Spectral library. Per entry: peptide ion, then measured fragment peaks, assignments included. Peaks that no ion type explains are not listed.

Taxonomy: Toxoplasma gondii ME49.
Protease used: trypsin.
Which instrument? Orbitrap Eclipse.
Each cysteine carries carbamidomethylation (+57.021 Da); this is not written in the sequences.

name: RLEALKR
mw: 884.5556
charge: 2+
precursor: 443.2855
peakList:
  - [84.044, 2, "Imm-E-H2O"]
  - [84.081, 5, "Imm-K-NH3"]
  - [86.096, 6, "Imm-L/I"]
  - [112.087, 6, "Imm-R-NH3"]
  - [157.108, 5, "y1-H2O"]
  - [158.092, 4, "y1-NH3"]
  - [175.119, 66, "y1"]
  - [253.166, 3, "b2-NH3"]
  - [270.192, 2, "b2"]
  - [286.187, 4, "y2-NH3"]
  - [303.213, 2, "y2"]
  - [365.235, 4, "y6++"]
  - [371.239, 2, "a3"]
  - [382.207, 3, "b3-NH3"]
  - [399.235, 8, "b3"]
  - [416.301, 1, "y3"]
  - [434.277, 5, "precursor-H2O++"]
  - [434.772, 100, "precursor-NH3++"]
  - [453.244, 5, "b4-NH3"]
  - [470.274, 5, "b4"]
  - [487.334, 10, "y4"]
  - [555.361, 9, "a5"]
  - [566.330, 4, "b5-NH3"]
  - [583.355, 17, "b5"]
  - [616.375, 11, "y5"]
  - [694.423, 12, "b6-NH3"]
  - [711.449, 53, "b6"]
  - [712.438, 3, "y6-NH3"]
  - [729.459, 22, "y6"]
Estimated probability: 0.99

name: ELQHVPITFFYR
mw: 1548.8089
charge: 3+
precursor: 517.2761
peakList:
  - [101.071, 7, "Imm-Q"]
  - [110.071, 22, "Imm-H"]
  - [120.080, 81, "Imm-F"]
  - [136.075, 16, "Imm-Y"]
  - [175.119, 28, "y1"]
  - [197.128, 15, "internal-VP"]
  - [209.139, 8, "internal-HV-CO"]
  - [215.139, 28, "a2"]
  - [221.129, 21, "internal-TF-CO"]
  - [237.134, 6, "internal-HV"]
  - [249.124, 10, "internal-TF"]
  - [321.157, 24, "y2-NH3"]
  - [338.183, 29, "y2"]
  - [365.193, 10, "internal-QHV"]
  - [462.246, 13, "internal-QHVP"]
  - [468.227, 9, "y3-NH3"]
  - [480.257, 10, "a4"]
  - [485.252, 87, "y3"]
  - [508.254, 19, "b4"]
  - [579.325, 13, "a5"]
  - [589.311, 97, "b5-H2O"]
  - [607.321, 52, "b5"]
  - [632.321, 81, "y4"]
  - [686.364, 10, "b6-H2O"]
  - [704.381, 9, "b6"]
  - [733.369, 100, "y5"]
  - [799.456, 7, "b7-H2O"]
  - [817.464, 10, "b7"]
  - [846.456, 13, "y6"]
  - [943.499, 20, "y7"]
Estimated probability: 0.99

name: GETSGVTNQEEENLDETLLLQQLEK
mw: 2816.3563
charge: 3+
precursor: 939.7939
peakList:
  - [129.102, 13, "y1-H2O"]
  - [130.086, 16, "y1-NH3"]
  - [147.113, 25, "y1"]
  - [187.071, 10, "b2"]
  - [201.123, 8, "internal-VT"]
  - [215.139, 11, "internal-TL"]
  - [242.150, 14, "internal-LQ"]
  - [244.092, 17, "internal-EN"]
  - [245.077, 11, "internal-DE"]
  - [258.144, 13, "y2-H2O"]
  - [270.108, 9, "b3-H2O"]
  - [276.156, 11, "y2"]
  - [389.240, 17, "y3"]
  - [499.291, 15, "y4-H2O"]
  - [500.281, 18, "y4-NH3"]
  - [503.243, 10, "a6"]
  - [513.234, 15, "b6-H2O"]
  - [517.296, 29, "y4"]
  - [531.244, 22, "b6"]
  - [627.351, 13, "y5-H2O"]
  - [628.328, 31, "y5-NH3"]
  - [645.360, 62, "y5"]
  - [758.443, 100, "y6"]
  - [871.526, 84, "y7"]
  - [984.607, 42, "y8"]
  - [1085.652, 39, "y9"]
  - [1214.688, 17, "y10"]
  - [1329.736, 44, "y11"]
Estimated probability: 0.99